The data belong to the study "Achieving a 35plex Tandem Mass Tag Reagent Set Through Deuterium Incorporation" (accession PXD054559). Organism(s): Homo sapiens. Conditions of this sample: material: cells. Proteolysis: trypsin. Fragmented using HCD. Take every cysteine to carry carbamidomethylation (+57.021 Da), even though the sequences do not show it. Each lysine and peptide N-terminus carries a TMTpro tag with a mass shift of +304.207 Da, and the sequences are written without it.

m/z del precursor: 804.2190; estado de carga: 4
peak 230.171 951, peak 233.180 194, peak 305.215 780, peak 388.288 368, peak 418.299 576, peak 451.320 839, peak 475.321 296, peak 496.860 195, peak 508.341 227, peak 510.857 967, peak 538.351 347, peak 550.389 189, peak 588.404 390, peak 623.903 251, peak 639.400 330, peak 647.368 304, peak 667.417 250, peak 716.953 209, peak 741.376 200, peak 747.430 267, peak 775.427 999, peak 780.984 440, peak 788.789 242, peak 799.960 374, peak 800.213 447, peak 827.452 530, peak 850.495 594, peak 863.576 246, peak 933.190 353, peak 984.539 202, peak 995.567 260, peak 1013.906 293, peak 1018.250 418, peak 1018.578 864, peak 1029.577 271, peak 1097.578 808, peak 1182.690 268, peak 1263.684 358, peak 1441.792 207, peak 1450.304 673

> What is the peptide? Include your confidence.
{"LGIKPESVQPHRPTTNPNTSK": "confident"}

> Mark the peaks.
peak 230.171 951 ?, peak 233.180 194 ?, peak 305.215 780 intact tag, peak 388.288 368 ?, peak 418.299 576 b(1), peak 451.320 839 y(1), peak 475.321 296 b(2), peak 496.860 195 ?, peak 508.341 227 ?, peak 510.857 967 b(4)^2, peak 538.351 347 y(2), peak 550.389 189 ?, peak 588.404 390 b(3), peak 623.903 251 b(6)^2, peak 639.400 330 y(3), peak 647.368 304 ?, peak 667.417 250 b(7)^2, peak 716.953 209 b(8)^2, peak 741.376 200 ?, peak 747.430 267 ?, peak 775.427 999 ?, peak 780.984 440 b(9)^2, peak 788.789 242 b(16)^3, peak 799.960 374 precursor-NH3^4, peak 800.213 447 precursor-NH3^4 iso1, peak 827.452 530 y(12)^2, peak 850.495 594 y(5), peak 863.576 246 ?, peak 933.190 353 ?, peak 984.539 202 y(15)^2, peak 995.567 260 ?, peak 1013.906 293 ?, peak 1018.250 418 ?, peak 1018.578 864 ?, peak 1029.577 271 ?, peak 1097.578 808 y(17)^2, peak 1182.690 268 b(16)^2, peak 1263.684 358 y(9), peak 1441.792 207 ?, peak 1450.304 673 ?

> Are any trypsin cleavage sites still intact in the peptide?
Missed cleavages: none.

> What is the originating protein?
Cysteine and glycine-rich protein 2 (CSRP2, Q16527), residues 88 to 108.